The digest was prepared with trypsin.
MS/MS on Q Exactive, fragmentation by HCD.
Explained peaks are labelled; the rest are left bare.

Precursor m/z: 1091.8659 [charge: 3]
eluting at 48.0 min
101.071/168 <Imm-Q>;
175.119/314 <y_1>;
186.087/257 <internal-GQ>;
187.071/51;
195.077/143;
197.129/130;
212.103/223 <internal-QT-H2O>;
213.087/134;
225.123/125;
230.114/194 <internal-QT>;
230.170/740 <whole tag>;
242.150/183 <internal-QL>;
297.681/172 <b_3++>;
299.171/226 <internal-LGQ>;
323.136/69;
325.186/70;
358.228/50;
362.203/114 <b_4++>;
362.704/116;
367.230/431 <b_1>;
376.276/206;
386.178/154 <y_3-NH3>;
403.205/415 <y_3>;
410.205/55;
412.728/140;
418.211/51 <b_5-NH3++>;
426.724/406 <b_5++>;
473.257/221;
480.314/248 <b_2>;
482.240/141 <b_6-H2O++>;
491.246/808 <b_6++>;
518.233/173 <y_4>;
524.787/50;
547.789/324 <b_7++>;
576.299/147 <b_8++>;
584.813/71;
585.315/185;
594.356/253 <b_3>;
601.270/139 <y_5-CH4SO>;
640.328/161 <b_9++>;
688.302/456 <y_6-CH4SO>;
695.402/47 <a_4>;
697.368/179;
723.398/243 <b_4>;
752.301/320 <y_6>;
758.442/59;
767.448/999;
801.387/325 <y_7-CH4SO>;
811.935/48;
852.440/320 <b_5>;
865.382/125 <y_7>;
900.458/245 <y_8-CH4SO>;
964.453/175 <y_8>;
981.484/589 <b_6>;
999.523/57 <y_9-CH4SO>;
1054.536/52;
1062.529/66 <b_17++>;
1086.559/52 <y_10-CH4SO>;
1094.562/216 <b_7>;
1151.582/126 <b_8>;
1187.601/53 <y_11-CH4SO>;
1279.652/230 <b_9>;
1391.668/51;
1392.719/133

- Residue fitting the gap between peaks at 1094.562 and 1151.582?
  A residue mass of 57.021, that of glycine (G), matches the observed gap of 57.020.

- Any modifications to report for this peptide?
  Yes, namely a TMT 6/10/11-plex tag on the N-terminus and oxidation on M23.

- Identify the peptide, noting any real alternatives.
  1. (+229.16)-HLNEEELGQLQTQASDTSVVLSM(+15.99)DNNR (confident)

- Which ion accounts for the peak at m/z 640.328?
  The signal at m/z 640.328 corresponds to b_9++, namely the first 9 residues (HLNEEELGQ), charge 2+.

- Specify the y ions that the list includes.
  y1, y3, y4, y6, y7 and y8.

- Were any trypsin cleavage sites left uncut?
  Zero missed sites.